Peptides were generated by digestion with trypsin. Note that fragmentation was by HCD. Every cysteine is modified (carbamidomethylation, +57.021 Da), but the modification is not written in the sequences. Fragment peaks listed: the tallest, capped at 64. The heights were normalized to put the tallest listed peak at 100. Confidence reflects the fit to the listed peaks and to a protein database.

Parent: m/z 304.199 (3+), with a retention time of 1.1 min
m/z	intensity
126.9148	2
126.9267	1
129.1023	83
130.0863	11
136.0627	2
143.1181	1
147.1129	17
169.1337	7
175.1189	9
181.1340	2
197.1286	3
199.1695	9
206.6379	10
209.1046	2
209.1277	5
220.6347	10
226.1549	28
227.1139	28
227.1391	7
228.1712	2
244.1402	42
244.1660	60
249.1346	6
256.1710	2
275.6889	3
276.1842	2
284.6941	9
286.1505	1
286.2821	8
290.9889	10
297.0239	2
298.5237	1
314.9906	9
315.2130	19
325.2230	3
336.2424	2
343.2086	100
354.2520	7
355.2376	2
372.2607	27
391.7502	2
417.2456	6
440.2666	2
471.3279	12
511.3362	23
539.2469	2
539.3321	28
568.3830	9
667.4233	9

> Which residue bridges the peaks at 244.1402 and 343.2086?
Peak-to-peak difference 99.0684; matches valine (V), residue mass 99.0684.

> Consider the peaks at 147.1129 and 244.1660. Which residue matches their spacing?
They sit 97.0531 apart, and that matches proline (P) (residue mass 97.0528).

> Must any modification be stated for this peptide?
The answer is no.

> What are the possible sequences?
#1 SRVPVKPK (prob. 0.99)

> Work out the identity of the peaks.
* 129.1023 = y1-H2O
* 130.0863 = y1-NH3
* 147.1129 = y1
* 169.1337 = VP-CO internal
* 197.1286 = VP internal
* 220.6347 = b4++
* 226.1549 = y2-H2O
* 227.1139 = b2-NH3
* 227.1391 = y2-NH3
* 228.1712 = VK internal
* 244.1402 = b2
* 244.1660 = y2
* 276.1842 = y5-NH3++
* 284.6941 = y5++
* 298.5237 = precursor-NH3+++
* 315.2130 = a3
* 325.2230 = PVK internal
* 343.2086 = b3
* 354.2520 = y3-H2O
* 355.2376 = y3-NH3
* 372.2607 = y3
* 440.2666 = b4
* 471.3279 = y4
* 511.3362 = a5
* 539.3321 = b5
* 568.3830 = y5
* 667.4233 = b6

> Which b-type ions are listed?
b2, b3, b4, b5 and b6.

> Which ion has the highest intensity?
Peak at m/z 343.2086, assigned b3: the first 3 residues (SRV), charge 1+.

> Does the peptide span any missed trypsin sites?
Yes, 1; the enzyme did not cut after R2.